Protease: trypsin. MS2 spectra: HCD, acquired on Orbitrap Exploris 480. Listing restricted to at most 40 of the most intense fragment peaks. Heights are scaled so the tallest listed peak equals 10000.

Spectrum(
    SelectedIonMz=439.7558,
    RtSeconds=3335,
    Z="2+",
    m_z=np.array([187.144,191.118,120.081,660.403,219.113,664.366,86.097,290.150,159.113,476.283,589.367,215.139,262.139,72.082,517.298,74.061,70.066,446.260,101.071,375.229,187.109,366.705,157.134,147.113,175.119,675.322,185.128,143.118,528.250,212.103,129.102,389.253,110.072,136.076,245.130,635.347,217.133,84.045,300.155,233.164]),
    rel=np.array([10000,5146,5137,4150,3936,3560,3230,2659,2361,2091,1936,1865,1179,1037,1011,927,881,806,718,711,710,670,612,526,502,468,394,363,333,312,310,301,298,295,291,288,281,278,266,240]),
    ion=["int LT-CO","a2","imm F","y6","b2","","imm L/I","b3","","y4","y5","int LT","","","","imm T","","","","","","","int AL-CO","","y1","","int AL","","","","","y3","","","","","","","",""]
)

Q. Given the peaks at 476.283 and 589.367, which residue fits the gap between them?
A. Gap: 113.084 | Match: leucine or isoleucine (L/I) | Residue mass: 113.084

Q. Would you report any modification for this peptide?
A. Modifications to report: none.

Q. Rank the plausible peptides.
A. {"AFALSLTR": "90%"}

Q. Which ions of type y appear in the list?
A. y1, y3, y4, y5 and y6.

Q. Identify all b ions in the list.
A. b2 and b3.

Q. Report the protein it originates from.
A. RNA polymerase sigma factor (Pden_2820, A1B5W0), residues 31 to 38.